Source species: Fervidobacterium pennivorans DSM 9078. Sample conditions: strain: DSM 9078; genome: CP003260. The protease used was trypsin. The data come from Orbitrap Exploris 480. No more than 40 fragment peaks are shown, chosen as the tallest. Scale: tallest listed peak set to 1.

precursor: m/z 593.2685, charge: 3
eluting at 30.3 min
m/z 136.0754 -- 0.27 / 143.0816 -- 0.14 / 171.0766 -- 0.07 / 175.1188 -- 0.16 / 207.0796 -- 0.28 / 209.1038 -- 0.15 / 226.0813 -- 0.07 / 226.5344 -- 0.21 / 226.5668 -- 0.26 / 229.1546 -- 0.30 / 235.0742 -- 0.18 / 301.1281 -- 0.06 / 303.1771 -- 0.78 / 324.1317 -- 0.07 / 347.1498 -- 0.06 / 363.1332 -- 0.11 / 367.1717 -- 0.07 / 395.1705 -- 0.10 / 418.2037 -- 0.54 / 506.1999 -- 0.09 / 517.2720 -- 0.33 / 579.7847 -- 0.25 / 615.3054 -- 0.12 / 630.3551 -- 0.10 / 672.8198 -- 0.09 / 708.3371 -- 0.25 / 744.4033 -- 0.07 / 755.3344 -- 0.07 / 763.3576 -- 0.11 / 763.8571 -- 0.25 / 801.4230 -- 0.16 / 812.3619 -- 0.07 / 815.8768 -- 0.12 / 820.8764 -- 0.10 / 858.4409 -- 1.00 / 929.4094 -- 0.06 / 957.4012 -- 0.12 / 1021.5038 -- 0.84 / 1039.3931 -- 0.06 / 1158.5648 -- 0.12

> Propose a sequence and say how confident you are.
1. M(+15.99)SQADAHYGGNLVDGAR [very high]

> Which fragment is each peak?
  175.12 y1
  303.18 y3
  418.20 y4
  517.27 y5
  630.36 y6
  744.40 y7
  801.42 y8
  858.44 y9
  1021.50 y10
  1158.56 y11
  579.78 y11²⁺
  615.31 y12²⁺
  672.82 y13²⁺
  708.34 y14²⁺
  815.88 y16²⁺
  235.07 b2
  363.13 b3
  763.36 y15-H2O²⁺
  763.86 y15-NH3²⁺
  171.08 b2-CH4SO
  207.08 a2
  209.10 int AH
  301.13 int HY
  324.13 int DAH
  136.08 immonium Y

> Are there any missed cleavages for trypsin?
Zero.

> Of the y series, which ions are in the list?
y1, y3, y4, y5, y6, y7, y8, y9, y10, y11, y12, y13, y14 and y16.